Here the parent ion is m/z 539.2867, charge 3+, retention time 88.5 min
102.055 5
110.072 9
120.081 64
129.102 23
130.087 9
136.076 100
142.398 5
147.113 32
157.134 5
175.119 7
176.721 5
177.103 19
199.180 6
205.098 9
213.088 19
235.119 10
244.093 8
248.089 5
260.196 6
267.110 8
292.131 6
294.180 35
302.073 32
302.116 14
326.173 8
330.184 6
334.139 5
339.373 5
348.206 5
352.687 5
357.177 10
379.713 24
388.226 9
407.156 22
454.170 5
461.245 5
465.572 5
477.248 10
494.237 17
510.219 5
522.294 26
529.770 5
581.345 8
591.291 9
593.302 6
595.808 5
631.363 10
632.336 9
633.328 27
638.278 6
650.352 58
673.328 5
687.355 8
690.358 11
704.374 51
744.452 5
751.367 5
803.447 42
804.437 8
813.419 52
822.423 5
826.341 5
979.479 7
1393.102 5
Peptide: LPHELNVYQDIFK, firm, 99%
Mods: none
Precursor error: -1.4 ppm
Matched intensity: 70%
Precursor neutral mass: 1614.838 Da
Peaks accounted for: 102.055 [imm E] | 110.072 [imm H] | 120.081 [imm F] | 129.102 [y1-H2O] | 130.087 [y1-NH3] | 136.076 [imm Y] | 147.113 [y1] | 235.119 [internal PH] | 244.093 [internal QD] | 267.110 [internal HE] | 292.131 [internal YQ] | 294.180 [y2] | 348.206 [b3] | 352.687 [b6 2+] | 357.177 [internal ELN] | 407.156 [internal YQD] | 477.248 [b4] | 494.237 [internal HELN] | 522.294 [y4] | 591.291 [internal PHELN] | 632.336 [y5-H2O] | 633.328 [y5-NH3] | 650.352 [y5] | 687.355 [b6-NH3] | 690.358 [internal PHELNV] | 704.374 [b6] | 803.447 [b7] | 813.419 [y6]

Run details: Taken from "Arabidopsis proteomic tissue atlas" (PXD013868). The sample material stems from Arabidopsis thaliana. The protease here was trypsin. For these measurements the instrument was Q Exactive HF and fragmentation was done by HCD.